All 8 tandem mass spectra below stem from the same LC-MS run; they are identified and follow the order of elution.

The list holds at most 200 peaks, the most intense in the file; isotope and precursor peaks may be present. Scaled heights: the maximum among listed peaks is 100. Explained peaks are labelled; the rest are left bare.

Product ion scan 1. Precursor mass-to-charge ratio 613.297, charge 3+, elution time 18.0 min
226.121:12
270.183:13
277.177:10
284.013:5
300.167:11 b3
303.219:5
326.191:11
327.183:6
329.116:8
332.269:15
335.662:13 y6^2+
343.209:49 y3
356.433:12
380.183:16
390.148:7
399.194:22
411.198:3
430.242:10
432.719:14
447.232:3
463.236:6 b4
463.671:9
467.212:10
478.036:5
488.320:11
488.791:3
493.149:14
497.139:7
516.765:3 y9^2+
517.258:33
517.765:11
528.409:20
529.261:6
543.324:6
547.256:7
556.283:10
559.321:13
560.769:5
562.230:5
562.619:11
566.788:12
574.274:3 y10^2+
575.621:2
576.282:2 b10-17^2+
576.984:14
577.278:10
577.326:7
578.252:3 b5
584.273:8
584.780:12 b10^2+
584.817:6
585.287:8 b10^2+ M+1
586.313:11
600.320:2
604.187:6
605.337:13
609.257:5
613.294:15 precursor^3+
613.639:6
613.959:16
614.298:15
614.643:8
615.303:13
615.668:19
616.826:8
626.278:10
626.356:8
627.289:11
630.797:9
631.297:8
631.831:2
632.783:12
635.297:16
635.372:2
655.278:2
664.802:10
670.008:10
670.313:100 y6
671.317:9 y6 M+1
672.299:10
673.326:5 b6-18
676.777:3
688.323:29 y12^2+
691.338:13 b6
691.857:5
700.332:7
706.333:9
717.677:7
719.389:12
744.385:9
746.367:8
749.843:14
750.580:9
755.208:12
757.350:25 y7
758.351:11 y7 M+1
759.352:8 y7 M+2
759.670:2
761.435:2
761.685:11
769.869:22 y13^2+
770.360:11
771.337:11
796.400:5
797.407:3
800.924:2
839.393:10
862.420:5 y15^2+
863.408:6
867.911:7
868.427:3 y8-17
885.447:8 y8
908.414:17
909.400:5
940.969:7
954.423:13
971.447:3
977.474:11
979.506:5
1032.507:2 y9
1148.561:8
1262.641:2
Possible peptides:
* NGKYDLDFKSPDDPAR (confidence 99%)

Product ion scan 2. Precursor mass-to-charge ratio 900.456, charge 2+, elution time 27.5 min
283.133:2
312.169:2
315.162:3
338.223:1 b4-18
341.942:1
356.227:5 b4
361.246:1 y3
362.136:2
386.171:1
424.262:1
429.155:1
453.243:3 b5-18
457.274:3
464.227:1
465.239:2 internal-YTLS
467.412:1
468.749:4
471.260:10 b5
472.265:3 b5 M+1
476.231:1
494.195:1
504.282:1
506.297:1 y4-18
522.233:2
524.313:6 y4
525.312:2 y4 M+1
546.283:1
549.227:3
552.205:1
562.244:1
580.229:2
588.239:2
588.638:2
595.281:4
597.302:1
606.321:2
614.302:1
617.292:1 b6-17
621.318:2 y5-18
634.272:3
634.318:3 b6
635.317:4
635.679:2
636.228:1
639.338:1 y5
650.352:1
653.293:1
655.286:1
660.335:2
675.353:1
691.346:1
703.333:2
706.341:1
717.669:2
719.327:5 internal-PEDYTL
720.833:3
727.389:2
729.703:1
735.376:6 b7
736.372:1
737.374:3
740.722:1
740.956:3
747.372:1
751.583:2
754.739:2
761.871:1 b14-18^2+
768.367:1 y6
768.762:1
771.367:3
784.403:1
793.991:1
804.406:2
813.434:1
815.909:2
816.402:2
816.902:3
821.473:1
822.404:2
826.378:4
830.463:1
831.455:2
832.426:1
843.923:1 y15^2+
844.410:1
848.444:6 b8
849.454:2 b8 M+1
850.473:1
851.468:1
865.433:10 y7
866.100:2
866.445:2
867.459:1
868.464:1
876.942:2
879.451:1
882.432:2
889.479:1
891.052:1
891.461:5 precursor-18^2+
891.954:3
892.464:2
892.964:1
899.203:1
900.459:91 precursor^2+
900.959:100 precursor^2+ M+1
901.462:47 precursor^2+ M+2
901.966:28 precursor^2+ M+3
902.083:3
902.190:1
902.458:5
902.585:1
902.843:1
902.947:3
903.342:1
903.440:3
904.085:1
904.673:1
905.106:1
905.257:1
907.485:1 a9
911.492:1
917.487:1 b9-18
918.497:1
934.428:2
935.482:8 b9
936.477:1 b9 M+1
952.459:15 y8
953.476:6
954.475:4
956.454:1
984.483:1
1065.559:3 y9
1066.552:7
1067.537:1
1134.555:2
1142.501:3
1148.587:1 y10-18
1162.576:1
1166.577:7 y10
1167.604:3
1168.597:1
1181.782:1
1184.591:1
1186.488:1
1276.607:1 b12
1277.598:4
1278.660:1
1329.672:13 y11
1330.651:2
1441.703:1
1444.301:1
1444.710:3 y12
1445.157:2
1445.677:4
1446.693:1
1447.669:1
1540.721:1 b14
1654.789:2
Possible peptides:
* LGGKDYTLSPEDYTLK (confidence 99%)

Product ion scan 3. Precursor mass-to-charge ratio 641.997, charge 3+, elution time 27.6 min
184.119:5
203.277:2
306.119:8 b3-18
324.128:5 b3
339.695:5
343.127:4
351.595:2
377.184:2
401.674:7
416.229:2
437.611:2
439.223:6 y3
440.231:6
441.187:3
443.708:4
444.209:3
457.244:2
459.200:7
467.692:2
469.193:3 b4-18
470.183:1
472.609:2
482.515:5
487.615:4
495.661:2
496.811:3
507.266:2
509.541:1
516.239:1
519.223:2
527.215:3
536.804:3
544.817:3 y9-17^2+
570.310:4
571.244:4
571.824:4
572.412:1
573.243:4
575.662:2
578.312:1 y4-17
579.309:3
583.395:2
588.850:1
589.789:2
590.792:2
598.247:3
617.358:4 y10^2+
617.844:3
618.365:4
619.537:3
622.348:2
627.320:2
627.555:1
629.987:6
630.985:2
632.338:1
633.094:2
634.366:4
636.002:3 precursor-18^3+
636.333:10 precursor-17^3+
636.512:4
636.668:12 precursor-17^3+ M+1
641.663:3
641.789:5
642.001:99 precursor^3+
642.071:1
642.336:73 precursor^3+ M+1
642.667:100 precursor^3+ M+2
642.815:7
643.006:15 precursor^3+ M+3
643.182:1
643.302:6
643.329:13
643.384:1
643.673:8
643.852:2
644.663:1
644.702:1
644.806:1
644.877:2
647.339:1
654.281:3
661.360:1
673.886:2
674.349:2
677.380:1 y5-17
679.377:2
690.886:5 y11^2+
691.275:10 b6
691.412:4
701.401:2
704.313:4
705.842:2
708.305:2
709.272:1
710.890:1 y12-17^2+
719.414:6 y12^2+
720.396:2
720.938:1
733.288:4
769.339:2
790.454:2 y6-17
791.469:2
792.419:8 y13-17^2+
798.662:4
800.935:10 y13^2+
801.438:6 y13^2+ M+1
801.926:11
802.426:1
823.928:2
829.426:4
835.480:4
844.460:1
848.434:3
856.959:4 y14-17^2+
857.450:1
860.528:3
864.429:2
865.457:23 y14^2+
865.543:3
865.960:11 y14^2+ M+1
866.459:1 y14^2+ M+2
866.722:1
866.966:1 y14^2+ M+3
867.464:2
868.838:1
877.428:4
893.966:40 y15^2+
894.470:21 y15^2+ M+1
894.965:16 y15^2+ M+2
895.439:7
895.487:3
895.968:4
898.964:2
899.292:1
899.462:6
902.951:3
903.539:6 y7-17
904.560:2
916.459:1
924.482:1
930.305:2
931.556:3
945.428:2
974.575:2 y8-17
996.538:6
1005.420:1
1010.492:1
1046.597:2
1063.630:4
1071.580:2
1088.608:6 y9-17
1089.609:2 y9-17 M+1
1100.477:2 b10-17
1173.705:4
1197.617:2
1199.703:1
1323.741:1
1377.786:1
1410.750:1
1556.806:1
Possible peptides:
* HGEYGFQNALIVRYTR (confidence 90%)

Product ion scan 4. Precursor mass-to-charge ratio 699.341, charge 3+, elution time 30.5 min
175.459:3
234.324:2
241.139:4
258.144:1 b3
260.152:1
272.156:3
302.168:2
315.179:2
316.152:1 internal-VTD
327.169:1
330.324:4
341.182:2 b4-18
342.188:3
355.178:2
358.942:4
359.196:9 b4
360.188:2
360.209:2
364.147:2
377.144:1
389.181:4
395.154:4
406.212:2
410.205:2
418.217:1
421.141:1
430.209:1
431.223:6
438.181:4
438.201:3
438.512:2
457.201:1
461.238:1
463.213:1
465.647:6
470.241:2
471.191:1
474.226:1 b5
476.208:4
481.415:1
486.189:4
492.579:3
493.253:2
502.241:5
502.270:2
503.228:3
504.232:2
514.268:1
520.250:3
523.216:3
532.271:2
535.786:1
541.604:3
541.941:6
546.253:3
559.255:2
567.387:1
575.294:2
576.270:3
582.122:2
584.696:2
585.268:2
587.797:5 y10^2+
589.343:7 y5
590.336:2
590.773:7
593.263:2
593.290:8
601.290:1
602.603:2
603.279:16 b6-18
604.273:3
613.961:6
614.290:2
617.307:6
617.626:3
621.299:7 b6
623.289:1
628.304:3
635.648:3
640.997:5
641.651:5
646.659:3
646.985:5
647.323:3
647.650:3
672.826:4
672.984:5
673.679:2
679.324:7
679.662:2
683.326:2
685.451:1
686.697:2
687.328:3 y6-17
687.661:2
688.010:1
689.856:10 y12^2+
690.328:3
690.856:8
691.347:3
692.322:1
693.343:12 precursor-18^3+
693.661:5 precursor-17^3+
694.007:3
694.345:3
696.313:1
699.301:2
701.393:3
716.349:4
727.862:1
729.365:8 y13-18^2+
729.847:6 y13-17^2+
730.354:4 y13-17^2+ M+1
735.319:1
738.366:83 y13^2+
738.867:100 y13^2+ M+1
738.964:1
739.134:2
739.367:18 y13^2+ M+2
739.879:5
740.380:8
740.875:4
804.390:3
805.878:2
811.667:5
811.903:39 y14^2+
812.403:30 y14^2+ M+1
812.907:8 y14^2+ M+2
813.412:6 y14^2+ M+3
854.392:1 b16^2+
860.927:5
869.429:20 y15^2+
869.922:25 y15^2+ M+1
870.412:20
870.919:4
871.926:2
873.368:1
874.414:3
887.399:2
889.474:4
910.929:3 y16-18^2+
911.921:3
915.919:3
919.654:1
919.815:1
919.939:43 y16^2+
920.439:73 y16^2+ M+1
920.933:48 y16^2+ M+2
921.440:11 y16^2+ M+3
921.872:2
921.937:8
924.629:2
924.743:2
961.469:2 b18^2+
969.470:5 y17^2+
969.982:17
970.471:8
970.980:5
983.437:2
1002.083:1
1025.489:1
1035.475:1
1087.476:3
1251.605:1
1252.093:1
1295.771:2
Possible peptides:
* GTVTDFPGFNERADAETLR (confidence 90%)

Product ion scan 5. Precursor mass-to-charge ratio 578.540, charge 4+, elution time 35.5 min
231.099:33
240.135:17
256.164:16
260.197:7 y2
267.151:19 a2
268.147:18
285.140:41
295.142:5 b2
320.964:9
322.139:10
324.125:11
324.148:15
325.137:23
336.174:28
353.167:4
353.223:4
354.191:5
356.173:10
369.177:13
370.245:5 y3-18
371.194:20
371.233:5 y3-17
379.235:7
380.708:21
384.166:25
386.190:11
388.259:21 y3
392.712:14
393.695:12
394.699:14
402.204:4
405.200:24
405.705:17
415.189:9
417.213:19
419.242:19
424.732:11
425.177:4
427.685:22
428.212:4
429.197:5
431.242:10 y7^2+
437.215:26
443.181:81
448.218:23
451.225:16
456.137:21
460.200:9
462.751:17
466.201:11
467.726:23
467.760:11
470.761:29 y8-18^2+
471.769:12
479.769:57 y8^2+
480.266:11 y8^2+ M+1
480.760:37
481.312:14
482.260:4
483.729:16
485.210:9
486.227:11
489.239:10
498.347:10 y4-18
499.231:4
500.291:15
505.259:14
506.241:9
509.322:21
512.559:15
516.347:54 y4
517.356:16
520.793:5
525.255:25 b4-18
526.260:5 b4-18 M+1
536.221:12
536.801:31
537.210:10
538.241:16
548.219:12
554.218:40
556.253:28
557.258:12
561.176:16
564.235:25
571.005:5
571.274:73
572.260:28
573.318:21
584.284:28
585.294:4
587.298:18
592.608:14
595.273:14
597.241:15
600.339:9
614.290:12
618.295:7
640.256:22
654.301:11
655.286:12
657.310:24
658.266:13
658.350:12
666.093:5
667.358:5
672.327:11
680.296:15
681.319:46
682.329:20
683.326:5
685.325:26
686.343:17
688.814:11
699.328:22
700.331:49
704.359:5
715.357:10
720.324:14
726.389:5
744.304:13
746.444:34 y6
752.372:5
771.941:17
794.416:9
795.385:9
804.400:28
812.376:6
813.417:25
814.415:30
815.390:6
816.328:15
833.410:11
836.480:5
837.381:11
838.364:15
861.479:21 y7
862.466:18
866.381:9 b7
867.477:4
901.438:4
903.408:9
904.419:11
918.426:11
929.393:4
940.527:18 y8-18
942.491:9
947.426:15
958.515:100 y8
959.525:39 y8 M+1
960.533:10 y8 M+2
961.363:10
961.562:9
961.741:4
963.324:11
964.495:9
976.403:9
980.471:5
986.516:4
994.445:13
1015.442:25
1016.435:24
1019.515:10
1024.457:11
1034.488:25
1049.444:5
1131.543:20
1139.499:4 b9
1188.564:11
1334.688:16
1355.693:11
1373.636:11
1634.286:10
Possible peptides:
* FFTFHADIC[Carbamidomethyl]TLPDTEKQIK (confidence 90%)

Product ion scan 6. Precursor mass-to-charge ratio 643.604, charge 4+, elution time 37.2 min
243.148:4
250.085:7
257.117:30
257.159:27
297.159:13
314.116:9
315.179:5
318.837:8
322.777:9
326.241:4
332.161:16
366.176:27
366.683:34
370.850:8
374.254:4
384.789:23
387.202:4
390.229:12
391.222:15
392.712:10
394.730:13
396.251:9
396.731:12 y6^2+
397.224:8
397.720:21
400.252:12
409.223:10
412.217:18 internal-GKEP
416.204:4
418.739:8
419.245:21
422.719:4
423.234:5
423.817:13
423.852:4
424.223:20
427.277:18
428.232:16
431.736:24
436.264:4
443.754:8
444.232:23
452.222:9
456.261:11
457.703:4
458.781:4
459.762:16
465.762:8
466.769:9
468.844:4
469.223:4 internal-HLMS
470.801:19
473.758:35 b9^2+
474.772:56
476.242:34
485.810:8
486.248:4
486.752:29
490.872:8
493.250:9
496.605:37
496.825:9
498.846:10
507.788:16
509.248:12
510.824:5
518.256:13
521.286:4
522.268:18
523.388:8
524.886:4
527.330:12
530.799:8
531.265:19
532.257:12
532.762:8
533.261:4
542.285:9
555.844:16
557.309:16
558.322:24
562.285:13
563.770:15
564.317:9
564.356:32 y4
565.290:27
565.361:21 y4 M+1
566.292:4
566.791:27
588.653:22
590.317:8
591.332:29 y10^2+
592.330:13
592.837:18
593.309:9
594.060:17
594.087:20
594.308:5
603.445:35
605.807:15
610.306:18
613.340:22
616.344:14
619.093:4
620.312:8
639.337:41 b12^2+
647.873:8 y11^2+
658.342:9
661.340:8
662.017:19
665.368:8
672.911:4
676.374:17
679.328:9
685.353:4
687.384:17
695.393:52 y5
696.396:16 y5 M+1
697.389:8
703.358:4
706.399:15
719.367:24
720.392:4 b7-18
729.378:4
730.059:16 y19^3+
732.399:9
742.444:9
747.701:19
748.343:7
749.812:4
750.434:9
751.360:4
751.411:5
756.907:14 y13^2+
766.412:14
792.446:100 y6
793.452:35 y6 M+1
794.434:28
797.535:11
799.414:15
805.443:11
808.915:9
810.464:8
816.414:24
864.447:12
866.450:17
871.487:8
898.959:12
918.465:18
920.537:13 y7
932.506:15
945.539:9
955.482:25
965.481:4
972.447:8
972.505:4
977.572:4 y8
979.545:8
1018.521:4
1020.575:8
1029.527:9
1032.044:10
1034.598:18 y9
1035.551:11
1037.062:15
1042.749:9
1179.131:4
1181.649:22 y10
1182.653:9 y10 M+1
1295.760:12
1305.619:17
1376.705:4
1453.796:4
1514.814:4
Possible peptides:
* VVQGKEPAHLMSLFGGKPMIIYR (confidence 90%)

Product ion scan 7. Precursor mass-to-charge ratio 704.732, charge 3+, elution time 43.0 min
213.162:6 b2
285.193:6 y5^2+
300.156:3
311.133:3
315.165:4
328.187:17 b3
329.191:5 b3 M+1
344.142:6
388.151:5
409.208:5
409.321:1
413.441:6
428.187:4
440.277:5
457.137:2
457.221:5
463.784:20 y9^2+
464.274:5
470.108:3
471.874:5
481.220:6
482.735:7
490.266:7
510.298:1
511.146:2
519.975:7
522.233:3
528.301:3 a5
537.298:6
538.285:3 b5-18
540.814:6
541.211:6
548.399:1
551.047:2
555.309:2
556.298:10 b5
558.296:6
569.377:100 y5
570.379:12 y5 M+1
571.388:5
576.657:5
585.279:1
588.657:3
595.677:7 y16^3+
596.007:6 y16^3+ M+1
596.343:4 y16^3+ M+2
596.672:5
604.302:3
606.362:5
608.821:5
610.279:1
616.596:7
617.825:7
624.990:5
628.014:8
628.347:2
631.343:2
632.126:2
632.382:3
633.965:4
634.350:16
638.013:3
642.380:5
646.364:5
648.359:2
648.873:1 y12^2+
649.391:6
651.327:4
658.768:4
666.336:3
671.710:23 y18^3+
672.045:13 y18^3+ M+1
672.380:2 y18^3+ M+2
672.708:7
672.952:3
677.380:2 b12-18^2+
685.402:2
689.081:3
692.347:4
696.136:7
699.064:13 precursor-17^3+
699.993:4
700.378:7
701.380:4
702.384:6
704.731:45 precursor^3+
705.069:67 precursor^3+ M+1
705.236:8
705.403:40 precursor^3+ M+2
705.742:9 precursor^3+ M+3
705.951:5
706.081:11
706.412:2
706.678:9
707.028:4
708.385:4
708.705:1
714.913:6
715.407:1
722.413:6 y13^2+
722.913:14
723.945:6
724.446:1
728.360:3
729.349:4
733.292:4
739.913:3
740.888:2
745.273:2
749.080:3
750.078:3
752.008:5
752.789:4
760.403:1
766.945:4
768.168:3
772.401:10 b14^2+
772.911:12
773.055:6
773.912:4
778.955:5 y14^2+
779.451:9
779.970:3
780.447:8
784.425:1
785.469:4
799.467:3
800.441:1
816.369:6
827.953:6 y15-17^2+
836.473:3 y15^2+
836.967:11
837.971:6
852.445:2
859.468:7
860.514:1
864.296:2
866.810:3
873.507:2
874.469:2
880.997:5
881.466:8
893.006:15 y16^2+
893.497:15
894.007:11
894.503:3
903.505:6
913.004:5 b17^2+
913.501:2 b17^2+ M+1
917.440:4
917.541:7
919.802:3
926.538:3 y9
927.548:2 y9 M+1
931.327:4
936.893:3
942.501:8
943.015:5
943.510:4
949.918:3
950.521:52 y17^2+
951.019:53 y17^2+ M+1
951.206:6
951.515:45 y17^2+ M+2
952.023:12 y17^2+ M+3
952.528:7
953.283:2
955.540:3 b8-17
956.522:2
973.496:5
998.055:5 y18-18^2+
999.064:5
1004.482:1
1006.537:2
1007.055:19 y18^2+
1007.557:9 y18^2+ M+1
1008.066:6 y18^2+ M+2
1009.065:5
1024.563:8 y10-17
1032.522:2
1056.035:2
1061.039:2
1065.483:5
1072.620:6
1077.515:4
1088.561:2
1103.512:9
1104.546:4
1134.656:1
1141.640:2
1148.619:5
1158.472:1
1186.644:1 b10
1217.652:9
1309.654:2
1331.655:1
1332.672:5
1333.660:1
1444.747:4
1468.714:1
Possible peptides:
* VLDLDLFRVDKGGDPALIR (confidence 90%)

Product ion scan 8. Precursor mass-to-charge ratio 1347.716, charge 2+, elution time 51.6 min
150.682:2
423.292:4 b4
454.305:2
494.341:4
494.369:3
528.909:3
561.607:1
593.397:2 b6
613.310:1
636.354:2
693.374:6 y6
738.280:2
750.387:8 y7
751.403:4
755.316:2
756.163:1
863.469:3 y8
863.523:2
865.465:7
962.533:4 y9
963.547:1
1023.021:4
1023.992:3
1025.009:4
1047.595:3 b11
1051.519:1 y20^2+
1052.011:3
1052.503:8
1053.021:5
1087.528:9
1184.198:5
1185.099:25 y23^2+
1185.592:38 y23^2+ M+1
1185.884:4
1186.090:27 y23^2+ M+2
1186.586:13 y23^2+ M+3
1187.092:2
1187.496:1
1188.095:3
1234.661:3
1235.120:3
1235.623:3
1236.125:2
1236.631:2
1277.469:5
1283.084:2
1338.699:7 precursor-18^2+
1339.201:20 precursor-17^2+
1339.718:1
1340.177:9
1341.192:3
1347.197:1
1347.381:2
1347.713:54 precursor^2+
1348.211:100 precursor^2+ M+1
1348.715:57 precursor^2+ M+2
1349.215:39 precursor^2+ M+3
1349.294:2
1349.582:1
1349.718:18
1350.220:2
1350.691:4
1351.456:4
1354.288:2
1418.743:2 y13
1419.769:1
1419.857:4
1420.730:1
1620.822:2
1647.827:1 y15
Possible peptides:
* IIVPVAGPGGWNDPDMLVIGNFGLSR (confidence 90%)

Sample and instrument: Sample organism: Ovis aries. Digestion of the proteins employed trypsin. Acquired on timsTOF Pro.